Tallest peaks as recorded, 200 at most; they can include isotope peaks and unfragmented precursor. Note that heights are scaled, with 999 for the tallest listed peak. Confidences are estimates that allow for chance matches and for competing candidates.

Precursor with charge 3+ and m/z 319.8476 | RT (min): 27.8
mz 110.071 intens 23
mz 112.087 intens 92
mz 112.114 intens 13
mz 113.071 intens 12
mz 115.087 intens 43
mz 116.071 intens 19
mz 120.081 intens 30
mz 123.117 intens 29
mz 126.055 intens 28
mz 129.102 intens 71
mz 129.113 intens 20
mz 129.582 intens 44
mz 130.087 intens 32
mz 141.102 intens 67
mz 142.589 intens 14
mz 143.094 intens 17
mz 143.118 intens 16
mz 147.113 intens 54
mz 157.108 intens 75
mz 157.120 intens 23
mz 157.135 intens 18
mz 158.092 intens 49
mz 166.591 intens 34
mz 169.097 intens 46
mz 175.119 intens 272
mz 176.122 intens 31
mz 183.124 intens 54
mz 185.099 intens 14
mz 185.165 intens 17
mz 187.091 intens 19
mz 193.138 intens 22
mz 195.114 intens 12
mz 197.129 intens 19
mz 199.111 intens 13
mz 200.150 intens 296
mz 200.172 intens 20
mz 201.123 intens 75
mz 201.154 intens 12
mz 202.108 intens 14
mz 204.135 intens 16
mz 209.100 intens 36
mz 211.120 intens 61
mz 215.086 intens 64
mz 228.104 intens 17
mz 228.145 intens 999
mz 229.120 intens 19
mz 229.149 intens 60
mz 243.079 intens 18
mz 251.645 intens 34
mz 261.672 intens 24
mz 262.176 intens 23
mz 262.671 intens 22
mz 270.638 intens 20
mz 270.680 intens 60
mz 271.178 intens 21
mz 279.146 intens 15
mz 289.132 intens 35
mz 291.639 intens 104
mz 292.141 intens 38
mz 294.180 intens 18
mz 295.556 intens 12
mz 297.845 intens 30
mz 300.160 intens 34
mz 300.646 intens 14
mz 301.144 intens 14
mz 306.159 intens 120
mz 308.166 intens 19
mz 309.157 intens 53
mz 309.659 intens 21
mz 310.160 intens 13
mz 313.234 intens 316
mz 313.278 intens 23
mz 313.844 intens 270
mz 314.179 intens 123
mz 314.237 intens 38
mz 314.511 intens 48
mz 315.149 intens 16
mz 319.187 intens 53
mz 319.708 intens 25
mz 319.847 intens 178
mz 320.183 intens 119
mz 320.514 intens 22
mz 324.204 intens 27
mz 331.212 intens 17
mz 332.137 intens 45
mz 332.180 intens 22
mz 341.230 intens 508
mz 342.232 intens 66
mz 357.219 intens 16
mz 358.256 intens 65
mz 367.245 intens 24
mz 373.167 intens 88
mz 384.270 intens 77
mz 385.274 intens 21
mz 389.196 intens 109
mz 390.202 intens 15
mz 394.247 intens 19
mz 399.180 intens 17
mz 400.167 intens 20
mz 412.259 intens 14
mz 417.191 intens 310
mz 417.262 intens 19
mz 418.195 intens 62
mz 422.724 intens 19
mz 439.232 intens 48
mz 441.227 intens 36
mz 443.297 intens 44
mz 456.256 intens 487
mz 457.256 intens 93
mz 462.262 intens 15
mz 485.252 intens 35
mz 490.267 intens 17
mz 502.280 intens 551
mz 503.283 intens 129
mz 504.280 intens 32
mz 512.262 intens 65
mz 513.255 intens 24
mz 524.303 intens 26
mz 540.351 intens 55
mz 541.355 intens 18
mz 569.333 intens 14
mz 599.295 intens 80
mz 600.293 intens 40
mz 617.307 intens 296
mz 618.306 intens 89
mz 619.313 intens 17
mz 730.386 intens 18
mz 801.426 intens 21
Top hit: RALDLT(-h2o)MR
Probability: 90%
Modifications: dehydration on T6
Elemental formula: C40H72N14O11S
Theoretical neutral mass: 956.5226 Da
Precursor error: -1.7 ppm
Share of listed intensity explained: 70%
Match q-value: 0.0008
Protein: Cytochrome b-c1 complex subunit 7 (Uqcrb, Q9D855)
Protein positions: 65-72
Order not shown by the fragments: none
Explained peaks: 112.087: Imm-R-NH3, 129.113: a1+, 157.108: y1-H2O+, 158.092: y1-NH3+, 175.119: y1+, 176.122: y1+ isotope, 187.091: internal T(-h2o)M-CO, 197.129: internal LT(-h2o), 200.150: a2+, 201.123: internal LD-CO, 201.154: a2+ isotope, 211.120: b2-NH3+, 215.086: internal T(-h2o)M, 228.145: b2+, 229.120: internal LD, 229.149: b2+ isotope, 251.645: y4++, 289.132: y2-NH3+, 300.646: y5-NH3++, 306.159: y2+, 309.157: y5++, 309.659: y5++ isotope, 310.160: y5++ 2nd isotope, 313.234: a3+, 313.844: precursor-H2O+++, 314.179: precursor-H2O+++ isotope, 314.511: precursor-H2O+++ 2nd isotope, 319.847: precursor+++, 320.183: precursor+++ isotope, 320.514: precursor+++ 2nd isotope, 324.204: b3-NH3+, 341.230: b3+, 342.232: b3+ isotope, 389.196: y3+, 390.202: y3+ isotope, 439.232: b4-NH3+, 456.256: b4+, 457.256: b4+ isotope, 485.252: y4-NH3+, 502.280: y4+, 503.283: y4+ isotope, 599.295: y5-H2O+, 600.293: y5-H2O+ isotope, 617.307: y5+, 618.306: y5+ isotope, 619.313: y5+ 2nd isotope, 730.386: y6+, 801.426: y7+

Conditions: Species listed for the study: Homo sapiens and Mus musculus. Conditions of this sample: strain: C57BL/6; material: cerebellum; genotype: wild type; extract: whole tissue lysate (8 M urea); method: Orbitrap Exploris 480. Cleavage enzyme: trypsin. For these spectra the fragmentation method was HCD.